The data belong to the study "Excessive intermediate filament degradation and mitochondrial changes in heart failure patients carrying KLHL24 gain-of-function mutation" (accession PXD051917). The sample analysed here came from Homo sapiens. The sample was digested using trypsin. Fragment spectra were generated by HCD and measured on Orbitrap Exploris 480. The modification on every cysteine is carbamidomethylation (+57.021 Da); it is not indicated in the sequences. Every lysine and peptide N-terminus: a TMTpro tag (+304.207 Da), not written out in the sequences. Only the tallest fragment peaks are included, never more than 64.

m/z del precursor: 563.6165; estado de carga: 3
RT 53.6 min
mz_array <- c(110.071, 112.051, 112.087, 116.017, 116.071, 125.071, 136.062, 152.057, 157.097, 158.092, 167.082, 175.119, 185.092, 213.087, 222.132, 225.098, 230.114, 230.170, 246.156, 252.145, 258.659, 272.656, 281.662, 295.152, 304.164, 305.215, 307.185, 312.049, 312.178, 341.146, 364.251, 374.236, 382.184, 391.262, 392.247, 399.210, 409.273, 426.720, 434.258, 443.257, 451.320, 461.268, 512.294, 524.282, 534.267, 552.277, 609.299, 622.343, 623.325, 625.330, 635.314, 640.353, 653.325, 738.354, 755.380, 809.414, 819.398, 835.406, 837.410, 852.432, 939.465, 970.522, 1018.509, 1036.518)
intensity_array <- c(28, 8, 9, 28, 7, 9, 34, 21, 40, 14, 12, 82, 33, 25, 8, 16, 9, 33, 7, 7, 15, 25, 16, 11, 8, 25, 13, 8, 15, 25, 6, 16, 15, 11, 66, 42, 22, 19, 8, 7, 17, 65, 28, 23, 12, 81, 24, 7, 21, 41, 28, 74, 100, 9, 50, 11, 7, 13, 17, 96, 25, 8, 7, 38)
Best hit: SCTPSPDQISHR
Match confidence: secure
Mods: only the fixed ones; Share of listed intensity explained: 73%; Bond coverage: 11 of 11; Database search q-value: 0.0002; Species: Homo sapiens; Order taken from the database: none
Annotation:
- y1, 175.119
- y2, 312.178
- y3, 399.210
- y4, 512.294
- y5, 640.353
- y6, 755.380
- y7, 852.432
- y7^2, 426.720
- y8, 939.465
- y9, 1036.518
- b1, 392.247
- b2, 552.277
- b3, 653.325
- b5, 837.410
- y1-17, 158.092
- y2-17, 295.152
- y3-17, 382.184
- y5-18, 622.343
- y5-17, 623.325
- y6-17, 738.354
- y7-17, 835.406
- y9-18, 1018.509
- b2-18, 534.267
- b3-18, 635.314
- b5-18, 819.398
- a1, 364.251
- a2, 524.282
- a3, 625.330
- a5, 809.414
- PS-28 internal, 157.097
- PS-18 internal, 167.082
- PS internal, 185.092
- PD internal, 213.087
- SH internal, 225.098
- PDQ internal, 341.146
- immonium H, 110.071
- immonium R-17, 112.087
- tag ion, 305.215